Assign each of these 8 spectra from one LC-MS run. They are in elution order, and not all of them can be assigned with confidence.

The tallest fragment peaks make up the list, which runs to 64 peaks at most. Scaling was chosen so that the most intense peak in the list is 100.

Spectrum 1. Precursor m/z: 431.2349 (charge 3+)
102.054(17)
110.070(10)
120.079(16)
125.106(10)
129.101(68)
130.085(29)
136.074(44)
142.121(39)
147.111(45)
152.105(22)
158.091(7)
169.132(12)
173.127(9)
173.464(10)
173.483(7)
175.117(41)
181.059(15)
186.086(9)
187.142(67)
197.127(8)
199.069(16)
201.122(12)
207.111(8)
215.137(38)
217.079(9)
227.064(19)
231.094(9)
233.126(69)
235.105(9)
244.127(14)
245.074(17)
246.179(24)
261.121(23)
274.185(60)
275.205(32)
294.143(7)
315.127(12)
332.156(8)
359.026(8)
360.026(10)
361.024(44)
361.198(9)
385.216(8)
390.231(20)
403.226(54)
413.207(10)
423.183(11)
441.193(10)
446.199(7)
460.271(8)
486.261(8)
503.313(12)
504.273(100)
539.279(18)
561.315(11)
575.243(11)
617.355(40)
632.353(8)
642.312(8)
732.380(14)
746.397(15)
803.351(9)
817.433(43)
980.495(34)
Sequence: LTPYANEIDKK
Confidence: almost certain
Alternatives: none
Modifications: none | Share of listed intensity explained: 39% | Order not shown by the fragments: L1-T2
Peak annotations: 129.101 (y1-H2O) | 187.142 (a2) | 147.111 (y1) | 136.074 (immonium Y) | 817.433 (y7) | 215.137 (b2) | 980.495 (y8) | 275.205 (y2) | 130.085 (y1-NH3) | 390.231 (y3) | 539.279 (y9^2) | 102.054 (immonium E) | 746.397 (y6) | 503.313 (y4) | 315.127 (int. ANE) | 575.243 (int. PYANE) | 332.156 (int. PYA) | 632.353 (y5) | 197.127 (b2-H2O) | 642.312 (b6-H2O) | 446.199 (int. PYAN)
Probably co-isolated: EDLTEVR, charge 2, m/z 431.22; its peaks: 175.117 (y1) | 245.074 (b2) | 274.185 (y2) | 403.226 (y3) | 504.273 (y4) | 617.355 (y5) | 732.380 (y6)

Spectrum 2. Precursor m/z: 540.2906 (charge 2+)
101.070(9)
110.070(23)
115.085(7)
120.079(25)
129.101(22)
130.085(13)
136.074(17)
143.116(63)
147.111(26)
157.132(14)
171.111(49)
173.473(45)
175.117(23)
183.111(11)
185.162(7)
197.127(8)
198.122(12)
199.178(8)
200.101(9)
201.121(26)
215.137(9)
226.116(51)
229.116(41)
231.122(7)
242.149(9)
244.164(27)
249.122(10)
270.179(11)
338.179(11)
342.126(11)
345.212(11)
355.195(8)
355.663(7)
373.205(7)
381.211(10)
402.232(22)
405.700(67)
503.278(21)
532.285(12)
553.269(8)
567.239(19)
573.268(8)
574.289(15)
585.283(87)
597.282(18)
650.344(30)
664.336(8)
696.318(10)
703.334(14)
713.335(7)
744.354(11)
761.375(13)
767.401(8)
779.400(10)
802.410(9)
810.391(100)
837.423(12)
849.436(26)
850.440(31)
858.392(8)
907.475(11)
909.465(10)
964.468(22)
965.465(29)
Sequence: GIVPQPDEPK
Confidence: almost certain
Alternatives: none
Modifications: none | Share of listed intensity explained: 42% | Order not shown by the fragments: G1-I2, P6-D7
Peak annotations: 810.391 (y7) | 585.283 (y5) | 405.700 (y7^2) | 143.116 (a2) | 171.111 (b2) | 244.164 (y2) | 147.111 (y1) | 129.101 (y1-H2O) | 567.239 (int. PQPDE) | 130.085 (y1-NH3) | 342.126 (int. PDE) | 270.179 (b3) | 909.465 (y8) | 696.318 (y6-NH3) | 101.070 (immonium Q) | 355.195 (y3-H2O) | 713.335 (y6) | 373.205 (y3)
Probably co-isolated: LDAQFTGPTK, charge 2, m/z 539.28; its peaks: 229.116 (b2) | 345.212 (y3) | 402.232 (y4) | 503.278 (y5) | 650.344 (y6) | 849.436 (y8) | 964.468 (y9)

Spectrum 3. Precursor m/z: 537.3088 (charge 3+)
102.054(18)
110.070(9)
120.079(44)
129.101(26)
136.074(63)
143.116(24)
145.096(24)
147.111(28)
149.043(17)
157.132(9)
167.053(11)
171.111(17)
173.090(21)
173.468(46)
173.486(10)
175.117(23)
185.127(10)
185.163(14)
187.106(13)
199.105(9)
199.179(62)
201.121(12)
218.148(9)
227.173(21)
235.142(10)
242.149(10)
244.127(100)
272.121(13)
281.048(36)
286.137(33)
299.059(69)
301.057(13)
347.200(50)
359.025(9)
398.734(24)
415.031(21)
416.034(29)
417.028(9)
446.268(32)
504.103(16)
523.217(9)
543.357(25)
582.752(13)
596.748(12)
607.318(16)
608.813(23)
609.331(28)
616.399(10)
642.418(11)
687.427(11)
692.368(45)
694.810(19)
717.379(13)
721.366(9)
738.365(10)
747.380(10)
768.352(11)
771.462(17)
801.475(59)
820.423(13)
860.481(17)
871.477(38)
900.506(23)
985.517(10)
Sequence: IIAVDLNPDKAEIAK
Confidence: highly likely
Alternatives: none
Modifications: none | Share of listed intensity explained: 19% | Order not shown by the fragments: A3-V4, D5-L6, P8-I13
Peak annotations: 199.179 (a2) | 692.368 (y13^2) | 871.477 (y8) | 147.111 (y1) | 129.101 (y1-H2O) | 227.173 (b2) | 102.054 (immonium E) | 607.318 (y11^2) | 201.121 (y2-NH3) | 985.517 (y9) | 218.148 (y2)

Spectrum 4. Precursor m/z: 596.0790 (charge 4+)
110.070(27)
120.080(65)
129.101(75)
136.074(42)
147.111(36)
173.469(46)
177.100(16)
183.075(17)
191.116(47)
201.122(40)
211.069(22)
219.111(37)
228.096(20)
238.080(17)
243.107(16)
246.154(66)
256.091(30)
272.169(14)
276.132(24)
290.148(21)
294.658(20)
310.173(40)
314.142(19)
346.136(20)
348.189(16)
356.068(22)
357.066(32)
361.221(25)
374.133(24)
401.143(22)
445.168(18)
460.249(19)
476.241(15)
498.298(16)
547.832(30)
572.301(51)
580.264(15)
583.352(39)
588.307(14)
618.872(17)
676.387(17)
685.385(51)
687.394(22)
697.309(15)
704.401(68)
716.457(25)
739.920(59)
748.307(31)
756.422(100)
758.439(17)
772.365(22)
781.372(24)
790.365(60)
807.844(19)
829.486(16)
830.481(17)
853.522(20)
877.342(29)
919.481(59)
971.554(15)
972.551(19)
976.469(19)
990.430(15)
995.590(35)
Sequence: FAGIAQSDLAGNAAVAAHGATVLKK
Confidence: almost certain
Alternatives: none
Modifications: none | Share of listed intensity explained: 39% | Order not shown by the fragments: F1-A2, I4-A5, S7-D8, G11-N12, G19-K24
Peak annotations: 129.101 (y1-H2O) | 704.401 (y15^2) | 120.080 (immonium F) | 790.365 (b8) | 739.920 (y16^2) | 191.116 (a2) | 583.352 (y12^2) | 219.111 (b2) | 147.111 (y1) | 995.590 (y10) | 547.832 (y11^2) | 110.070 (immonium H) | 716.457 (y7) | 276.132 (b3) | 853.522 (y8) | 314.142 (int. AGNA) | 460.249 (b5) | 618.872 (y13^2) | 243.107 (int. AGN) | 498.298 (y10^2) | 588.307 (b6)

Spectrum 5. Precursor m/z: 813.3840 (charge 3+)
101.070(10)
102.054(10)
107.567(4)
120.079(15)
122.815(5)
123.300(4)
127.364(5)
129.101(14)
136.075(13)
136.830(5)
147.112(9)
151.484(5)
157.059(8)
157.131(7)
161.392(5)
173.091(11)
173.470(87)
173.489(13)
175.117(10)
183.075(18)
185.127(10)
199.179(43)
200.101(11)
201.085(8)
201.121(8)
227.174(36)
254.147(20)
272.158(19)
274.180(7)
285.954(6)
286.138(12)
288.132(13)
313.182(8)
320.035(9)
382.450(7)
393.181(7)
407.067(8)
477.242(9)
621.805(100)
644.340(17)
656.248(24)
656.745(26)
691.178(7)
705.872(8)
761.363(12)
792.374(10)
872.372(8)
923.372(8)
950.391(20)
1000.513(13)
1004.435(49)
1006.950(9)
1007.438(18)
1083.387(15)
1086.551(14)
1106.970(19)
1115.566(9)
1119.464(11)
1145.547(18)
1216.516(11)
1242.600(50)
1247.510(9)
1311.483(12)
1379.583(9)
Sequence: ILAQLTGTDFMQDPDDENMKR
Confidence: highly likely
Alternatives: none
Modifications: none | Share of listed intensity explained: 28% | Order not shown by the fragments: A3-Q4, T6-M11, P14-D15, D16-K20
Peak annotations: 1004.435 (y8) | 199.179 (a2) | 227.174 (b2) | 950.391 (y16^2) | 254.147 (int. LTG-H2O) | 272.158 (int. LTG) | 120.079 (immonium F) | 1119.464 (y9) | 101.070 (immonium Q) | 792.374 (y6) | 102.054 (immonium E) | 175.117 (y1) | 1247.510 (y10) | 1006.950 (y17^2) | 313.182 (int. LAQ)

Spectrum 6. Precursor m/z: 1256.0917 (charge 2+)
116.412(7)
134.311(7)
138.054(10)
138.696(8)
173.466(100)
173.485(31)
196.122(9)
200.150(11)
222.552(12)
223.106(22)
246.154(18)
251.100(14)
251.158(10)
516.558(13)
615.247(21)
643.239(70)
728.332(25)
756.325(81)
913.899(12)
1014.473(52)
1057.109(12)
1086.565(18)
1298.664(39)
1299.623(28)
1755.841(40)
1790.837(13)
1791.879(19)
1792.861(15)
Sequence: FNDEHIPDSPFVVPVASPSDDAR
Confidence: about even
Alternatives: none
Peak annotations: 756.325 (b6) | 643.239 (b5) | 1014.473 (y10) | 1755.841 (y17) | 728.332 (a6) | 615.247 (a5) | 246.154 (y2)

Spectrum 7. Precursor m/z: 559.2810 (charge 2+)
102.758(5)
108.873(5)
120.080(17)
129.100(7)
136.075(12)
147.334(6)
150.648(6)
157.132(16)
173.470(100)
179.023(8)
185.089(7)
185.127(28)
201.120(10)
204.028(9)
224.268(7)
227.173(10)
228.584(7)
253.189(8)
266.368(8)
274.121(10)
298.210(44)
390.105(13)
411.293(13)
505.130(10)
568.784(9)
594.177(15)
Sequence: ALLLLC[Carbamidomethyl]GGDDA
Confidence: highly likely
Alternatives: none
Modifications: carbamidomethylation on C6 | Share of listed intensity explained: 33% | Order not shown by the fragments: A1-L2, C6-A11
Peak annotations: 298.210 (b3) | 185.127 (b2) | 157.132 (a2) | 594.177 (y6) | 411.293 (b4) | 390.105 (int. C[Carbamidomethyl]GGD)

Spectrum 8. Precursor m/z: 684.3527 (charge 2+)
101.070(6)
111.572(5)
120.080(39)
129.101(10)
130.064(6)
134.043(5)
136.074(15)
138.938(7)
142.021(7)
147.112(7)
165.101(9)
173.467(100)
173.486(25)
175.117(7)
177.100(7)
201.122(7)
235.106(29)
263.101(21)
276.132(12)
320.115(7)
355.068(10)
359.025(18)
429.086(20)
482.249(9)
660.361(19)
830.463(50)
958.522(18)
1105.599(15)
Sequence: DFFQGLGIESVR
Confidence: highly likely
Alternatives: none
Modifications: none | Share of listed intensity explained: 44% | Order not shown by the fragments: D1-F2, G5-L6, G7-V11
Peak annotations: 830.463 (y8) | 120.080 (immonium F) | 235.106 (a2) | 263.101 (b2) | 660.361 (y6) | 958.522 (y9) | 1105.599 (y10) | 276.132 (int. FQ) | 175.117 (y1) | 101.070 (immonium Q)

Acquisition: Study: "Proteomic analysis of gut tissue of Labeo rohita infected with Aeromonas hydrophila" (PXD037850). The sample analysed here came from Labeo rohita. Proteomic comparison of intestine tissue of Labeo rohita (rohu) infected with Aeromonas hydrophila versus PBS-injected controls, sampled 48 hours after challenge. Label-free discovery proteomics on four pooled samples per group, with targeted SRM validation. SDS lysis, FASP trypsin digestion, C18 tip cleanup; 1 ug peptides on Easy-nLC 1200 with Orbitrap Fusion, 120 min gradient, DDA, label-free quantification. Conditions of this sample: material: intestine tissue; treatment: vehicle (PBS injection); time: 48 hours post infection. The proteins were cleaved with trypsin. Spectra from Orbitrap Fusion, fragmentation method HCD.